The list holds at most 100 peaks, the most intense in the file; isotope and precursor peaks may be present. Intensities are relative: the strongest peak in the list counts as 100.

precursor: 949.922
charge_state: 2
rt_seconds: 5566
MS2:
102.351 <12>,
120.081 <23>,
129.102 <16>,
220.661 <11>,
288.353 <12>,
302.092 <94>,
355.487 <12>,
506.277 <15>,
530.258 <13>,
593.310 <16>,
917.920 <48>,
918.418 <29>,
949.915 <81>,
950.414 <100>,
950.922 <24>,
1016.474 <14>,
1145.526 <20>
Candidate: DM(+15.99)ESFKEFFESPSFR
Conf.: high, 90%
Molecular formula: C86H119N19O28S
Monoisotopic mass: 1897.8193 Da
Matched intensity: 68%
Cleavages seen: 4 of 14
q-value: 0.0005
Neutral mass: 1897.829 Da
Residues whose order the peaks leave open: D1-K6, F8-E10, P12-R15
Fragment assignments: imm F = 120.081 | y4 = 506.277 | y5 = 593.310 | prec-CH4SO++ = 917.920 | prec-CH4SO++ iso1 = 918.418 | prec++ = 949.915 | prec++ iso1 = 950.414 | prec++ iso2 = 950.922 | y8 = 1016.474 | y9 = 1145.526

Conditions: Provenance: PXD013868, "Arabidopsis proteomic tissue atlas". Sample species: Arabidopsis thaliana. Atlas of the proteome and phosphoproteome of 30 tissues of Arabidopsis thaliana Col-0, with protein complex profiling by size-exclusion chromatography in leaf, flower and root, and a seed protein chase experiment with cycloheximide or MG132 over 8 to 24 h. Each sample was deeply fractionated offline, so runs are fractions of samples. Protease: trypsin. Fragmentation by HCD; spectra measured on Q Exactive HF.